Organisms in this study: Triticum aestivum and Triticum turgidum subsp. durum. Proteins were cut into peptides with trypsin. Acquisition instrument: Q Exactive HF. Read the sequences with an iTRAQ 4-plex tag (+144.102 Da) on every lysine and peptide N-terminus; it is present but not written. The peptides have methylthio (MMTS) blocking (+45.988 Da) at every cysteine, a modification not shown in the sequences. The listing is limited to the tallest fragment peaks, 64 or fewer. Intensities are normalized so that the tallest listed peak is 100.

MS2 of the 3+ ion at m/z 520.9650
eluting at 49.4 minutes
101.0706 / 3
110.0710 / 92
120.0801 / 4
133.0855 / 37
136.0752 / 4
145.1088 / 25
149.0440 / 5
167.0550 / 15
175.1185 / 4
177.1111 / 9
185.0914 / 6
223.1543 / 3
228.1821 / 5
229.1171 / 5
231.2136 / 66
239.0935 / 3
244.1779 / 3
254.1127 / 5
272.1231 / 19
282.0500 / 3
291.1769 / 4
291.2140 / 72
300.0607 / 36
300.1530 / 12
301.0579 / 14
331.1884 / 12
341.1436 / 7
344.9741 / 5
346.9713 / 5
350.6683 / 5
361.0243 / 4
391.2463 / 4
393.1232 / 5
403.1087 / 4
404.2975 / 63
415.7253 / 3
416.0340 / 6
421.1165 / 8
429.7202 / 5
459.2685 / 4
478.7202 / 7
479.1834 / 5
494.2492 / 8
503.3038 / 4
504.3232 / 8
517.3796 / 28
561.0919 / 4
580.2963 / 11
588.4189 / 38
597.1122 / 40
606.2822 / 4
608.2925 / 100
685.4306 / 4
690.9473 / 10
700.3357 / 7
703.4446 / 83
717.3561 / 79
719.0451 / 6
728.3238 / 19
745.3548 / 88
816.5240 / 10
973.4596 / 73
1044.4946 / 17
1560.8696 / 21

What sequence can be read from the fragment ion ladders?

Given a precursor m/z of 520.9650 and a charge of 3+, the neutral mass equals 1559.873 Da.

The y series goes from the C-terminus, and its starting value is water plus a proton (19.018):
y1 291.2140: +272.1962 = K(+144.10)
y2 404.2975: +113.0835 = L/I
y3 517.3796: +113.0821 = L/I
y4 588.4189: +71.0393 = A
y5 703.4446: +115.0257 = D
y6 816.5240: +113.0794 = L/I
Between the last y ion and the whole peptide (MH+): 744.36 = a stretch of undetermined residues

b series | from N-terminus | start H+ (1.007):
b1 331.1884: +330.1811 = W with the terminal +144.10
b2 494.2492: +163.0608 = Y
b3 608.2925: +114.0433 = N
b4 745.3548: +137.0623 = H
b6 973.4596: +228.1048 = a gap that may be D + L/I, or E + V, or M + P, or N + N (this step gives no order)
b7 1044.4946: +71.0350 = A
MH+ - H2O - last b ion: 498.38 = a stretch of undetermined residues

WYNHIDALLK, calculated mass 1559.870 Da, is the peptide that was matched. The ladders do not distinguish L from I.

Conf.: 0.99
Ion assignments: 110.0710 -> imm(H) | 136.0752 -> imm(Y) | 145.1088 -> cleaved tag | 229.1171 -> internal-ID | 291.2140 -> y1 | 300.1530 -> internal-IDA | 331.1884 -> b1 | 404.2975 -> y2 | 429.7202 -> b5^2 | 478.7202 -> b6-NH3^2 | 494.2492 -> b2 | 517.3796 -> y3 | 580.2963 -> a3 | 588.4189 -> y4 | 608.2925 -> b3 | 685.4306 -> y5-H2O | 703.4446 -> y5 | 717.3561 -> a4 | 728.3238 -> b4-NH3 | 745.3548 -> b4 | 816.5240 -> y6 | 973.4596 -> b6 | 1044.4946 -> b7 | 1560.8696 -> parent